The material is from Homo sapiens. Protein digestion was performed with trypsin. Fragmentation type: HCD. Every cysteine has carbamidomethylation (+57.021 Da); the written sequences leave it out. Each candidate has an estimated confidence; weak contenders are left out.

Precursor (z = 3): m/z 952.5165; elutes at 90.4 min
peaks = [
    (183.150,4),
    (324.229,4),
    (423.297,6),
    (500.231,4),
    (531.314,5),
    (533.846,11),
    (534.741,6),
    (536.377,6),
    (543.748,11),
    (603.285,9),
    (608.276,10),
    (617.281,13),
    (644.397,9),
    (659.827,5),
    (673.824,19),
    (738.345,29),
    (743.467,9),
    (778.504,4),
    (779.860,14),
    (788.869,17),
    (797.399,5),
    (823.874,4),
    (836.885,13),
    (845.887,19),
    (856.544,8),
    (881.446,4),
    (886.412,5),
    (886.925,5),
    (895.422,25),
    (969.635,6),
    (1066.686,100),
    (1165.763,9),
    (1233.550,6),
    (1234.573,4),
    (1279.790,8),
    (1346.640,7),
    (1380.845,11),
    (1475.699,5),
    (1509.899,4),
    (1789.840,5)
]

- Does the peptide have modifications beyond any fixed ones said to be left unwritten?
  Yes. Modification list: oxidation on M4.

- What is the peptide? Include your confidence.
  KAVM(ox)DHVSDSFLETNVPLLVLIEAAK (0.99)

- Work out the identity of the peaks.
  1066.686 y10; 738.345 b13²⁺; 895.422 b16²⁺; 673.824 b12²⁺; 845.887 b15²⁺; 788.869 b14²⁺; 779.860 b14-H2O²⁺; 617.281 b11²⁺; 836.885 b15-H2O²⁺; 543.748 b10²⁺; 533.846 y10²⁺; 1380.845 y13; 608.276 b11-H2O²⁺; 1165.763 y11; 743.467 y7; 644.397 y6; 1279.790 y12; 856.544 y8; 1346.640 b12; 423.297 int VPLL; 1233.550 b11; 534.741 b10-H2O²⁺; 536.377 int PLLVL; 969.635 y9; 1789.840 b16; 531.314 y5; 797.399 b7; 886.412 b16-H2O²⁺; 1509.899 y14; 324.229 int PLL; 500.231 b9²⁺

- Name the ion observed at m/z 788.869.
  The ion b14²⁺ accounts for m/z 788.869: the first 14 residues (KAVMDHVSDSFLET), charge 2+.

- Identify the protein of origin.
  Catenin alpha-1 (CTNNA1, P35221), residues 384 to 409.